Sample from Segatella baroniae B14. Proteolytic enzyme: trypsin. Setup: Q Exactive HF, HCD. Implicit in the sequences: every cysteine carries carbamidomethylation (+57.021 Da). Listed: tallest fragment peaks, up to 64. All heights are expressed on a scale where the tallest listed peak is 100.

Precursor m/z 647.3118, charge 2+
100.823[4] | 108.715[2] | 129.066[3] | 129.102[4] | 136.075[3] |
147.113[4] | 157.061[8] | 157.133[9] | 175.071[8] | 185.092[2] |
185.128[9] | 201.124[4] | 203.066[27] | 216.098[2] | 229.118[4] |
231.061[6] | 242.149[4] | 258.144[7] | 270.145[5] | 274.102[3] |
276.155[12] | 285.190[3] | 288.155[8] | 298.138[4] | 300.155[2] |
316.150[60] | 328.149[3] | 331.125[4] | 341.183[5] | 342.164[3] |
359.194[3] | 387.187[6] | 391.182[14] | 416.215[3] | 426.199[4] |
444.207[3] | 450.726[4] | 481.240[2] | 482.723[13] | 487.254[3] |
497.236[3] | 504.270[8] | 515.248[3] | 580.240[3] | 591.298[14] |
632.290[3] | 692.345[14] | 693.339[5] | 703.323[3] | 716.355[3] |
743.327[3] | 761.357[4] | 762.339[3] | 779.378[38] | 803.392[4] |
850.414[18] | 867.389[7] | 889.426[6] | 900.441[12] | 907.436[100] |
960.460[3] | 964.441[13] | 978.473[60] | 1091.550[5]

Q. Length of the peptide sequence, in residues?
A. It has 13 residues.

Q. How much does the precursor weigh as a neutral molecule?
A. 1292.609 Da. Working: subtract the proton mass 1.00728 from the m/z, then multiply by 2.

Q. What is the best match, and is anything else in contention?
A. SDLAGASTSLDEK (prob. 99%)

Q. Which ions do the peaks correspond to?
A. internal-AG at 129.066 | y1-H2O at 129.102 | y1 at 147.113 | internal-LA-CO at 157.133 | a2 at 175.071 | internal-LA at 185.128 | internal-SL at 201.124 | b2 at 203.066 | internal-GAS at 216.098 | internal-DL at 229.118 | internal-LAG at 242.149 | y2-H2O at 258.144 | y2 at 276.155 | a3 at 288.155 | b3-H2O at 298.138 | internal-DLA at 300.155 | b3 at 316.150 | a4 at 359.194 | b4 at 387.187 | y3 at 391.182 | a5 at 416.215 | b5-H2O at 426.199 | b5 at 444.207 | a6 at 487.254 | b6-H2O at 497.236 | y4 at 504.270 | b6 at 515.248 | y5 at 591.298 | y6 at 692.345 | b8 at 703.323 | y7 at 779.378 | y8 at 850.414 | y9-H2O at 889.426 | y9 at 907.436 | y10-H2O at 960.460 | y10 at 978.473 | y11 at 1091.550

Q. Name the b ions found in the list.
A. b2, b3, b4, b5, b6 and b8.

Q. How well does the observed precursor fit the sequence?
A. The calculated m/z comes out at 647.3121, for an error of -0.4 ppm.

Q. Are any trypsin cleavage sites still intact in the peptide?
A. Missed cleavages: none.

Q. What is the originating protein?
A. TonB-dependent receptor, plug (PBR_0363, D8DY14), residues 122 to 134.